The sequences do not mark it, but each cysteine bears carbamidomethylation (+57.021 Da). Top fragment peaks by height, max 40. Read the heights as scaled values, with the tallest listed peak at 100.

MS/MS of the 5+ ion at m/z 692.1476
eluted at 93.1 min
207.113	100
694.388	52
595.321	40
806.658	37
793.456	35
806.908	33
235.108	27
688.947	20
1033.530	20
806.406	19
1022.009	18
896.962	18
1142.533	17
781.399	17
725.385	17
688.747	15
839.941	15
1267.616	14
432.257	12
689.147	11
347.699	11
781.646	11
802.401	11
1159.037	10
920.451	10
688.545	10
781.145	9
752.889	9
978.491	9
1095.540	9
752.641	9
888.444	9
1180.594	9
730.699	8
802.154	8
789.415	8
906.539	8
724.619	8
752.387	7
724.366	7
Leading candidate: AYTDLSRPYSLFSYNTQGKDNELVVYKER
Probability: 0.90
Molecular formula: C155H234N40O50 | Share of listed intensity explained: 65% | Cleavages seen: 13 of 28 | Organism: Macaca mulatta | Stretches of unproven order: A1-Y2, T3-L11, G18-E22, K27-R29
Interpreted peaks: 207.113 [a2]; 235.108 [b2]; 347.699 [y5++]; 432.257 [y3]; 595.321 [y4]; 688.545 [p-H2O^5]; 688.747 [p-NH3^5]; 688.947 [p-NH3^5 iso1]; 689.147 [p-NH3^5 iso2]; 694.388 [y5]; 725.385 [y12++]; 730.699 [y18+++]; 789.415 [y13++]; 793.456 [y6]; 839.941 [y14++]; 888.444 [y15-NH3++]; 896.962 [y15++]; 906.539 [y7]; 978.491 [y16++]; 1022.009 [y17++]; 1095.540 [y18++]; 1267.616 [b11]

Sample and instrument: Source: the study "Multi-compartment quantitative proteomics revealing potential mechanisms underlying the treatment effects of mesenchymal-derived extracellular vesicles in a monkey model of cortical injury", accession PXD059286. Taxon: Macaca mulatta. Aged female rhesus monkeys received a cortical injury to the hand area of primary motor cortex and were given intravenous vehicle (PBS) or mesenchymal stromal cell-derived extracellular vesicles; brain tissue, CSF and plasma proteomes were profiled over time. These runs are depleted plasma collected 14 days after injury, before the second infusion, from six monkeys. The sample: material: depleted plasma; health: cortical injury of primary motor cortex; time: 14 days after injury (before second infusion). The digestion used trypsin. MS instrument: Orbitrap Fusion Lumos | fragmentation: HCD.